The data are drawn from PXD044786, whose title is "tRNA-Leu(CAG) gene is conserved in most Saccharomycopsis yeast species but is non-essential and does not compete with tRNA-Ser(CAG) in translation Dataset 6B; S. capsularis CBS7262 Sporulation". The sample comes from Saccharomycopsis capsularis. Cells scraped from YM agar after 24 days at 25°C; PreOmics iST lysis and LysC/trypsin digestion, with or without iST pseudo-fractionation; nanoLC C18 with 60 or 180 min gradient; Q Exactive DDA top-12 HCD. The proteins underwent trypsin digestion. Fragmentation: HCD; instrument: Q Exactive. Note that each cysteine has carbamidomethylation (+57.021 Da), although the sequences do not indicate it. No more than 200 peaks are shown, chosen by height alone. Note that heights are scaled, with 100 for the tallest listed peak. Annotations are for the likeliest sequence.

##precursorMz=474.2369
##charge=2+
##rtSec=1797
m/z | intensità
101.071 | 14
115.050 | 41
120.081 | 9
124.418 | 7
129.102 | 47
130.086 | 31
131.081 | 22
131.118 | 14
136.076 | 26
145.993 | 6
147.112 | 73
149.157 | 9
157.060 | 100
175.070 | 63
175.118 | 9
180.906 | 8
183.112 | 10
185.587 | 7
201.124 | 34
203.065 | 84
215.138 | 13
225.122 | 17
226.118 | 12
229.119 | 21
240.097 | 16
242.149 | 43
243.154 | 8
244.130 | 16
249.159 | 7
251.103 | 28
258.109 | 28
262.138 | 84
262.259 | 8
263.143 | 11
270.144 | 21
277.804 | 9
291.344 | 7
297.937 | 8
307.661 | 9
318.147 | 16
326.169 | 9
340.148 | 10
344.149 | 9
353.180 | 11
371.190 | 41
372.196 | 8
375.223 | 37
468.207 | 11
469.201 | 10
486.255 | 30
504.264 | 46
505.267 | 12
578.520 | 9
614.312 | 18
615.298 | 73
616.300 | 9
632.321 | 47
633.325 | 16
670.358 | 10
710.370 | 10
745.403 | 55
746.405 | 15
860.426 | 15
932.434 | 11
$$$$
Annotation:
* 147.112 = y1 +K
* 262.138 = y2 +D
* 375.223 = y3 +I
* 504.264 = y4 +E
* 632.321 = y5 +Q
* 745.403 = y6 +I
* 860.426 = y7 +D
* 203.065 = b2 +SD
* 129.102 = y1-H2O
* 130.086 = y1-NH3
* 244.130 = y2-H2O
* 486.255 = y4-H2O
* 614.312 = y5-H2O
* 615.298 = y5-NH3
* 307.661 = y5-H2O++
* 175.070 = a2
* 201.124 = internal DI-CO
* 229.119 = internal DI
* 240.097 = internal QE-H2O
* 242.149 = internal IQ
* 258.109 = internal QE
* 353.180 = internal IQE-H2O
* 371.190 = internal IQE
* 101.071 = imm(Q)
* 243.154 = internal IQ 13C
* 263.143 = y2 13C
* 372.196 = internal IQE 13C
* 505.267 = y4 13C
* 616.300 = y5-NH3 13C
* 633.325 = y5 13C
* 746.405 = y6 13C
Best hit: SDIQEIDK
Certainty: 99%
Mods: none | Molecular formula: C39H66N10O17 | Calculated mass: 946.4607 Da | Precursor error: -1.6 ppm | Matched intensity: 67% | Residues whose order the peaks leave open: none